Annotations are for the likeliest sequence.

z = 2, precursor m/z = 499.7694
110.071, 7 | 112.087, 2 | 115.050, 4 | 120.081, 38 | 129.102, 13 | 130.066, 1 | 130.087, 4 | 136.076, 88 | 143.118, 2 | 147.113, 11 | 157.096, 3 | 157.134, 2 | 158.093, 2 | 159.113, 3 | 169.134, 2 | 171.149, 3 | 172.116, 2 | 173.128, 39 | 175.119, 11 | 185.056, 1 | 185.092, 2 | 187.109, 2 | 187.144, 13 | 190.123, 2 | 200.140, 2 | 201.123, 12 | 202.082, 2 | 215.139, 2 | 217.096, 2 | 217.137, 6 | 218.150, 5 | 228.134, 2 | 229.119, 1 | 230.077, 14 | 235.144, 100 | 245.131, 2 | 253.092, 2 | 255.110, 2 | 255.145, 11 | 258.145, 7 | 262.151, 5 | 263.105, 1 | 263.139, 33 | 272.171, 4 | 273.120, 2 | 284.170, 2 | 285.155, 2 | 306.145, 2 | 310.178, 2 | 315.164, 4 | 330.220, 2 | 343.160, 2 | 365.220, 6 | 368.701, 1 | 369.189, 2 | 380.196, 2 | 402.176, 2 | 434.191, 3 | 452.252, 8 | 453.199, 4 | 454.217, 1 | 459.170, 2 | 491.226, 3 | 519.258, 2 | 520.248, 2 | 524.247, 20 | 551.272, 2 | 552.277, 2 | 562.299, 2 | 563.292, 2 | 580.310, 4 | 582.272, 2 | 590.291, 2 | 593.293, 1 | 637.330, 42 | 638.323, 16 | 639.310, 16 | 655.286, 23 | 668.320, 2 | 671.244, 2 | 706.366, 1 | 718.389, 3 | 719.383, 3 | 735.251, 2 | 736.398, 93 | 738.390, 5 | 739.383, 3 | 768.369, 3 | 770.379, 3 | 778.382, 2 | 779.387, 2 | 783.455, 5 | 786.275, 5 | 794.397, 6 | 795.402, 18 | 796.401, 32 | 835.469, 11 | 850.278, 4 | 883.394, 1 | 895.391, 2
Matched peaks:
m/z 235.144: a2
m/z 736.398: y7
m/z 136.076: Y immonium
m/z 637.330: y6
m/z 120.081: F immonium
m/z 263.139: b2
m/z 129.102: y1-H2O
m/z 201.123: y2-NH3
m/z 147.113: y1
m/z 835.469: y8
m/z 452.252: y4
m/z 365.220: y3
m/z 218.150: y2
m/z 130.087: y1-NH3
m/z 580.310: y5
m/z 157.096: int(VG)
m/z 718.389: y7-H2O
m/z 285.155: int(VGQ)
m/z 273.120: int(GQS)
m/z 562.299: y5-H2O
m/z 255.110: int(GQS-H2O)
m/z 245.131: b2-H2O
m/z 306.145: int(SFA)
m/z 200.140: y2-H2O
m/z 368.701: y7++
Suggested sequence: YVVGQSFAK (secure)
PTMs: none
Elemental formula: C47H71N11O13
Matched intensity: 56%
Protein match: ATP-dependent clpX-like chaperone, mitochondrial (Clpx, Q5U2U0)
Location: 179-187
Protein's organism: Rattus norvegicus

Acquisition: Taxonomy: Rattus norvegicus. Experimental condition: strain: BXH6 recombinant inbred; material: liver; genotype: wild type. Digestion enzyme: trypsin. Measured on Orbitrap Exploris 480 (HCD).